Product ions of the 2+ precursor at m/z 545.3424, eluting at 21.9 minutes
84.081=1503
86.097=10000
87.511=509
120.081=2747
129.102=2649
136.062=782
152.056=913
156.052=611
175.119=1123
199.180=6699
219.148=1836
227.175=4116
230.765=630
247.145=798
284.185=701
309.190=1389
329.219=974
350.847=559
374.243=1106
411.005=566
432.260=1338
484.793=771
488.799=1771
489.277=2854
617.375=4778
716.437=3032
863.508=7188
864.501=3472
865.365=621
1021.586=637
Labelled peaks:
86.10  L/I immonium
863.51  y7
199.18  a2
617.38  y5
227.18  b2
716.44  y6
489.28  y4
120.08  F immonium
219.15  int FV-CO
488.80  y8²⁺
84.08  K-NH3 immonium
309.19  y5²⁺
432.26  y7²⁺
175.12  y1
374.24  b3
247.15  int FV
Sequence: IIFVKSVQR
Reliability: 99%
Competing matches: none found
Modifications: none
Formula: C51H88N14O12
Monoisotopic mass: 1088.6706 Da
Precursor error: -0.3 ppm
Share of listed intensity explained: 78%
Cleavages seen: 6 of 8
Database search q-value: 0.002
Protein match: ATP-dependent RNA helicase DDX39A (DDX39A, O00148)
Precursor neutral mass: 1088.670 Da
Residues the ladder does not order: S6-Q8

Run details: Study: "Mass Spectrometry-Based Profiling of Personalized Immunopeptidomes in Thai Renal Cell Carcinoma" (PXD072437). Taxonomy: Homo sapiens. These peptides were analyzed without prior protease digestion. Data acquired on Q Exactive HF.